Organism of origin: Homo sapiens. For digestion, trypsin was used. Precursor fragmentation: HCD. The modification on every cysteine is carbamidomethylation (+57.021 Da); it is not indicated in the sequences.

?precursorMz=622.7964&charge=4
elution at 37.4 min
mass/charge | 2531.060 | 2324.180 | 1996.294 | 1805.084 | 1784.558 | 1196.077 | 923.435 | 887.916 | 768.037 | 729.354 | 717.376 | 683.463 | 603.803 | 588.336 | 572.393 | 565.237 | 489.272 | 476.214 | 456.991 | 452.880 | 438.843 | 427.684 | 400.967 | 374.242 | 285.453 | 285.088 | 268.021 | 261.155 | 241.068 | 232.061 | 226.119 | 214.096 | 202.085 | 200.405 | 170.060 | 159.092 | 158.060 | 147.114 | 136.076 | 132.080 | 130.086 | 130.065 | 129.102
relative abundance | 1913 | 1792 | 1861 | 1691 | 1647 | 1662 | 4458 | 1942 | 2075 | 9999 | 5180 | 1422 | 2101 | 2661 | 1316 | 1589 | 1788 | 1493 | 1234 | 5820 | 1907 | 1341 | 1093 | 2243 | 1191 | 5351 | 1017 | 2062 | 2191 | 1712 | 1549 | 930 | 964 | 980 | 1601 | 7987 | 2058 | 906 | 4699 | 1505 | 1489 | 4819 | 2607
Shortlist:
1. WDPDKAGDKPHMQTYEVDLNK selected as M+1 | 0.90
PTMs: none; Elemental formula: C109H163N29O36S; Share of listed intensity explained: 45%; Species: Homo sapiens; Order taken from the database: W1-D2, P3-K5, G7-Y15
Ion assignments: 129.10 -> y1-H2O, 130.09 -> y1-NH3, 136.08 -> imm(Y), 147.11 -> y1, 159.09 -> imm(W), 261.16 -> y2, 374.24 -> y3, 489.27 -> y4, 588.34 -> y5, 717.38 -> y6, 729.35 -> y19+++, 887.92 -> y15++, 923.44 -> y16++